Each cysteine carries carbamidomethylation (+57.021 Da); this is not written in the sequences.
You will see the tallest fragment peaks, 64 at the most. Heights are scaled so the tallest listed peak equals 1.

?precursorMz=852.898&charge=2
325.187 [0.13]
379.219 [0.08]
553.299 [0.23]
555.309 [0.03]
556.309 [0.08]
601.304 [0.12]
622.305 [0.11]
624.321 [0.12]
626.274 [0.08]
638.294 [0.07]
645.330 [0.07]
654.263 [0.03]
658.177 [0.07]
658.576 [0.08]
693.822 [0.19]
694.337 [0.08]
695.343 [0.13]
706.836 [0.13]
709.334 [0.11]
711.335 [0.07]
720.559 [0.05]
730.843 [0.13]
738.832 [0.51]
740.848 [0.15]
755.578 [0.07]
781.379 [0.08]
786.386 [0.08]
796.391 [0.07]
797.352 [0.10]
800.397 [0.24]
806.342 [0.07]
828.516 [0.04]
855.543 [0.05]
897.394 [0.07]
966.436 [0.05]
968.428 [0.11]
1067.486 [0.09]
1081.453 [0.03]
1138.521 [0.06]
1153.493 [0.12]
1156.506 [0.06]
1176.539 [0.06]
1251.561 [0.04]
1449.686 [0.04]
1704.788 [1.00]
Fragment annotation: y6 at 638.294; y7 at 709.334; y10 at 966.436; y11 at 1081.453; y13 at 1251.561; y13 2+ at 626.274; y15 2+ at 738.832; b5 at 553.299; b11 at 1067.486; b12 at 1138.521; y7-CH4SO at 645.330; y15-CH4SO 2+ at 706.836; prec at 1704.788; int PQV at 325.187
Call: LDPQVADDAAAAGM[Oxidation]TSR
Match probability: 0.99
Chemical formula: C68H113N21O28S
Calculated mass: 1703.7785 Da
Bonds covered: 8 of 16
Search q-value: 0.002
Organism: Caulobacter vibrioides
Neutral mass: 1703.781 Da
Cleavage: one end was not made by the enzyme
Residues the ladder does not order: L1-D2, P3-Q4, D8-A10, G13-R17

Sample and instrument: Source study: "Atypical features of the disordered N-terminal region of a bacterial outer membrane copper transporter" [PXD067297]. The sample originates from Caulobacter vibrioides NA1000. Sample conditions: strain: NA1000; medium: PYE. The protease used was trypsin. Analysis was carried out on timsTOF Pro.